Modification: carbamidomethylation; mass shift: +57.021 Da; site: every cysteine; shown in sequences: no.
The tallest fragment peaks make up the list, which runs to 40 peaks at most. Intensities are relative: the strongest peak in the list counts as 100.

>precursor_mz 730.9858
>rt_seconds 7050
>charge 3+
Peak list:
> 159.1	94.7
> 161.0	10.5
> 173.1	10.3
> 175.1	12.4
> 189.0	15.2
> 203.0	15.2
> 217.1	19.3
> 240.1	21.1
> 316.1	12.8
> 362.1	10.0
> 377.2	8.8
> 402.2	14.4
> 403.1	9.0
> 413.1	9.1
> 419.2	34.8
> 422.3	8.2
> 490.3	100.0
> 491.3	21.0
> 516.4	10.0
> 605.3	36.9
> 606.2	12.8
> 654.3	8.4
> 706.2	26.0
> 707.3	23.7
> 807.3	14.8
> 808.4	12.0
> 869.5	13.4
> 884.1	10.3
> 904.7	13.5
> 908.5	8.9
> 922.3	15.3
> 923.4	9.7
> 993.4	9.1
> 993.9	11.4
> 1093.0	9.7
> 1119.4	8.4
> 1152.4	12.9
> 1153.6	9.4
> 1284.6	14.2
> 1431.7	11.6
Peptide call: GMWEEKFMTEDTTDAPFR [0.99]
Modifications: none
Formula: C96H139N23O32S2
Theoretical neutral mass: 2189.9398 Da
Mass error: -1.9 ppm
Bonds covered: 10 of 17
Protein's organism: Mus musculus
Precursor neutral mass: 2189.936 Da
Residues whose order the peaks leave open: G1-M2, W3-F7, T9-E10, P16-F17
Interpreted peaks:
y4 490.3
imm W 159.1
y5 605.3
y3 419.2
y6 706.2
y4 isotope 491.3
y8 922.3
b2 189.0
y7 807.3
y3-NH3 402.2
y10 1152.4
y5 isotope 606.2
y1 175.1
a2 161.0
y8 isotope 923.4
y10 isotope 1153.6
b7 908.5

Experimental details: Sample source (organism): Mus musculus. Proteolysis was carried out with trypsin. The fragment scans are low resolution (about ±0.5 m/z).